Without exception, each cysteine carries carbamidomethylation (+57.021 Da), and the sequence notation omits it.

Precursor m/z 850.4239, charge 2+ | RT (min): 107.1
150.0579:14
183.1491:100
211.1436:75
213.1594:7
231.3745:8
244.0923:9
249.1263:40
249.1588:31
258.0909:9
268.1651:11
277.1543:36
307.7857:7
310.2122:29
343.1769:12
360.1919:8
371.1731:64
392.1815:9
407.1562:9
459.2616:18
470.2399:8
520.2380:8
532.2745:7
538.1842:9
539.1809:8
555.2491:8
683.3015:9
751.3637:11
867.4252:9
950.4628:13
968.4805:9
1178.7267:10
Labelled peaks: {"y1": 150.0579, "y2": 249.1263, "y4": 459.2616, "b2": 277.1543, "b4": 555.2491, "b5": 683.3015, "b7": 867.4252, "b8": 968.4805, "b8-H2O": 950.4628, "a2": 249.1588, "int(PIV)": 310.2122, "int(ICP)": 371.1731, "int(LYD)": 392.1815, "int(YDQ)": 407.1562, "int(CPIV)": 470.2399, "int(LYDQ)": 520.2380}
Peptide call: YLYDQLATICPIVM, near certain
Molecular formula: C78H122N16O22S2; Calculated mass: 1698.8361 Da; Error: -1.7 ppm; Bond coverage: 8 of 13; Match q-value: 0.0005; Protein match: Glutamate--cysteine ligase catalytic subunit (GCLC, P48506); Specificity: one end was not made by the enzyme

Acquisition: Organism of origin: Homo sapiens. Protease for the digest: trypsin. Note that the data were acquired on Q Exactive with HCD fragmentation.